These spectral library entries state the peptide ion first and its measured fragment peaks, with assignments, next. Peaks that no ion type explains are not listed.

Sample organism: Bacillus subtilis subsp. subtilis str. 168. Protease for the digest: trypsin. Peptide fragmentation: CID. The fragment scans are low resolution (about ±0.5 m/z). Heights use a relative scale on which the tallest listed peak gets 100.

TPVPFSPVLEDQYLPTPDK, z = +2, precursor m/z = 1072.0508
359.21/6% y3
539.41/8% y5-H2O
557.35/23% y5
611.46/4% b6-H2O
629.39/9% b6
670.58/6% y6
758.11/11% y13++
801.68/4% y14++
833.57/5% y7
914.79/16% y16-H2O++
923.70/100% y16++
944.59/4% y8-NH3
961.61/8% y8
962.69/4% y8 13C
973.32/33% y17++
1059.64/4% y9-NH3
1205.72/8% y10
1293.66/7% b12-NH3
1318.90/9% y11
1319.86/7% y11 13C
1417.99/14% y12
1514.93/48% y13
1515.88/27% y13 13C
1568.81/4% b14-H2O
1569.89/5% b14-NH3
1586.90/14% b14
1588.03/7% b14 13C
1601.91/19% y14
1602.93/13% y14 13C
1846.06/22% y16
1847.04/21% y16 13C
ID confidence: near certain

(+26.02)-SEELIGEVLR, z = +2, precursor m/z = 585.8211
243.07/10% b2
288.26/9% y2
372.11/28% b3
387.38/7% y3
457.21/6% a4
485.25/62% b4
486.30/13% b4 13C
498.39/7% y4-H2O
516.43/11% y4
573.43/100% y5
574.38/22% y5 13C
577.07/54% parent-H2O++
598.26/23% b5
599.40/7% b5 13C
655.38/5% b6
686.53/42% y6
687.59/11% y6 13C
784.53/6% b7
799.60/18% y7
800.58/9% y7 13C
883.51/7% b8
928.61/24% y8
929.67/9% y8 13C
ID confidence: very likely

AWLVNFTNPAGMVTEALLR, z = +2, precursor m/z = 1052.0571
371.30/5% b3
401.43/5% y3
470.38/7% b4
472.33/8% y4
567.39/3% b5-NH3
601.43/5% y5
702.49/18% y6
714.43/8% b6-NH3
731.47/8% b6
801.57/18% y7
814.51/4% b7-H2O
815.50/7% b7-NH3
816.47/3% b7-NH3 13C
817.77/3% y15++
832.54/6% b7
867.21/8% y16++
928.58/8% b8-H2O
929.55/14% b8-NH3
930.59/3% b8-NH3 13C
932.66/6% y8
946.56/15% b8
947.65/4% b8 13C
989.66/23% y9
990.69/7% y9 13C
1060.73/3% y10
1097.68/5% b10-NH3
1157.77/100% y11
1158.77/40% y11 13C
1271.79/33% y12
1272.78/15% y12 13C
1302.84/5% b12
1372.87/39% y13
1373.88/17% y13 13C
1384.76/4% b13-NH3
1519.96/15% y14
1520.98/8% y14 13C
1631.93/3% b15
1634.02/20% y15
1635.04/16% y15 13C
1733.04/4% y16
1912.10/3% b18-NH3
1929.10/3% b18
ID confidence: near certain

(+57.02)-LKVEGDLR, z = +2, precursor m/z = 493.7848
143.05/5% a1
175.04/7% y1
288.18/84% y2
299.18/18% b2
398.37/11% b3
408.71/11% y7++
460.25/8% y4
484.94/25% parent-H2O++
527.42/4% b4
589.30/24% y5
681.34/5% b6-H2O
688.37/100% y6
699.39/82% b6
700.40/4% b6 13C
816.49/5% y7
ID confidence: very likely